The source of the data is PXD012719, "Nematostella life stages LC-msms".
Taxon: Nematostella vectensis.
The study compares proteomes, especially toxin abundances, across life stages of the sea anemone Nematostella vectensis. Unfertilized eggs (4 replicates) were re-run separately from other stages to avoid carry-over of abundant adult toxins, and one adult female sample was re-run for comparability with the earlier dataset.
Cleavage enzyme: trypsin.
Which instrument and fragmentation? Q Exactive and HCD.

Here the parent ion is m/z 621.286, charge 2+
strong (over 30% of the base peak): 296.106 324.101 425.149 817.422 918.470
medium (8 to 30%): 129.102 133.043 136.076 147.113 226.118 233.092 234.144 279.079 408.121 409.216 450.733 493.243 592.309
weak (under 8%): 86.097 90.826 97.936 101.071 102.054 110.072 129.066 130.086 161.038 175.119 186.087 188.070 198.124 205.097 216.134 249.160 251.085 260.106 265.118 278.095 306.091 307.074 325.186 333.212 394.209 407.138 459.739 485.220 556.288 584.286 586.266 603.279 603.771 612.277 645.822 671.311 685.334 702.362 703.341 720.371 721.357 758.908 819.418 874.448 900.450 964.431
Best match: C(+57.02)YTPQVC(+57.02)VSK
Estimated confidence: 99%
Not ruled out: n/a
Modifications: carbamidomethylation on C1 and carbamidomethylation on C7; Molecular formula: C52H84N14O17S2; Calculated mass: 1240.5580 Da; Matched intensity: 82%
Labelled peaks:
m/z 101.071: imm(Q)
m/z 129.102: y1-H2O
m/z 130.086: y1-NH3
m/z 133.043: a1
m/z 136.076: imm(Y)
m/z 147.113: y1
m/z 198.124: int PQ-CO
m/z 216.134: y2-H2O
m/z 226.118: int PQ
m/z 234.144: y2
m/z 260.106: int VC(+57.02)
m/z 265.118: int YT
m/z 296.106: a2
m/z 306.091: b2-H2O
m/z 324.101: b2
m/z 325.186: int PQV
m/z 333.212: y3
m/z 407.138: b3-H2O
m/z 409.216: y7²⁺
m/z 425.149: b3
m/z 450.733: y8-H2O²⁺
m/z 459.739: y8²⁺
m/z 485.220: int PQVC(+57.02)
m/z 493.243: y4
m/z 584.286: int PQVC(+57.02)V
m/z 592.309: y5
m/z 612.277: p-H2O²⁺
m/z 702.362: y6-H2O
m/z 703.341: y6-NH3
m/z 720.371: y6
m/z 817.422: y7
m/z 918.470: y8